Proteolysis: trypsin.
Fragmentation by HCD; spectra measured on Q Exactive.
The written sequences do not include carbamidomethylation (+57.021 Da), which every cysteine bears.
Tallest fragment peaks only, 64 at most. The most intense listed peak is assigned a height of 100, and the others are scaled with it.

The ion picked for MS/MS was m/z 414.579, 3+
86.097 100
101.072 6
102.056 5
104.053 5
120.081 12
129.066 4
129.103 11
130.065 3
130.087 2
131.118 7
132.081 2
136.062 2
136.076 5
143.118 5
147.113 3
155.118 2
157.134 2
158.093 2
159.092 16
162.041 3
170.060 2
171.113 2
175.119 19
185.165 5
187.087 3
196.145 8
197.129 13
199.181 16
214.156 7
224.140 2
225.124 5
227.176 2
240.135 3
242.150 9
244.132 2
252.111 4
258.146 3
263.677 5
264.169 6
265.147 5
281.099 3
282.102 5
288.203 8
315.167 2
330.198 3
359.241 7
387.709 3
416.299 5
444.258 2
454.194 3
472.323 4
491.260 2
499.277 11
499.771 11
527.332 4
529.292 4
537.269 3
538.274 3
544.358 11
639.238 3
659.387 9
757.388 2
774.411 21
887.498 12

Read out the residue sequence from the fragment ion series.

Given a precursor m/z of 414.579 and a charge of 3+, the neutral mass equals 1240.715 Da.

The y series goes from the C-terminus, and its starting value is water plus a proton (19.018):
y1 175.119: +156.101 = R
y2 288.203: +113.084 = L/I
y3 416.299: +128.096 = K
y4 544.358: +128.059 = Q
y5 659.387: +115.029 = D
y6 774.411: +115.024 = D
y7 887.498: +113.087 = L/I
MH+ minus the last y ion: 354.22 = a stretch of undetermined residues

So far the sequence reads [gap 354.22]LDDQKLR, with masses in place of the unread parts. Read L as L or I.

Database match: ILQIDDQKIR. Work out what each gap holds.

- ILQ: calculated 354.227, observed 354.22
Its calculated mass is 1240.714 Da, and the precursor gives 1240.715.

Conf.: secure, 99%
Ion assignments:
86.097: imm(L/I)
774.411: y6
175.119: y1
199.181: a2
887.498: y7
499.277: y8-H2O++
499.771: y8-NH3++
544.358: y4
242.150: internal-LQ
659.387: y5
288.203: y2
214.156: internal-LQ-CO
264.169: y4-NH3++
101.072: imm(Q)
416.299: y3
527.332: y4-NH3
387.709: y6++
330.198: y5++
227.176: b2
444.258: y7++
158.093: y1-NH3
757.388: y6-NH3